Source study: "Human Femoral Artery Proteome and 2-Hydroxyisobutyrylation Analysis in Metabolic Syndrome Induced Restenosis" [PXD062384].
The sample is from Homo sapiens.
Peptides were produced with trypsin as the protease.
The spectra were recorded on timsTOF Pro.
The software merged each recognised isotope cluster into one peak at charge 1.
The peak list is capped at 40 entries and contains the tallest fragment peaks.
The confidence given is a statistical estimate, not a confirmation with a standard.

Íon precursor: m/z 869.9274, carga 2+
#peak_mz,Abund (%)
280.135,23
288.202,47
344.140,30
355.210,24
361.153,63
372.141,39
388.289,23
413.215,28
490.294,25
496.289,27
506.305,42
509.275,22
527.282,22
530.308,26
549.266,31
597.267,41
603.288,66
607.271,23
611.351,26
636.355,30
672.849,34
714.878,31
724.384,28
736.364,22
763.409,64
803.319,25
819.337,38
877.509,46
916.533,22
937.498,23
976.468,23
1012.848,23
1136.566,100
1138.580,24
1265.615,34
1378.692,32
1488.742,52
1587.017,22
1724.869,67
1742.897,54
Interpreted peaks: {"288.202": "y2", "506.305": "y4", "763.409": "y6", "1136.566": "y9", "1265.615": "y10", "1378.692": "y11", "361.153": "b3", "603.288": "b5", "1488.742": "y12-H2O"}
Proposed peptide: MTQLEMEIQEAFLR
How sure: fairly high, 90%
Could also be: none close
Formula: C75H123N19O24S2
Calculated monoisotopic mass: 1737.8430 Da
Matched intensity: 35%
Protein match: DENN domain-containing protein 4C (DENND4C, Q5VZ89)
Taxon: Homo sapiens
Neutral mass: 1737.840 Da
Residues the ladder does not order: M1-Q3, M6-I8, Q9-E10, A11-F12, L13-R14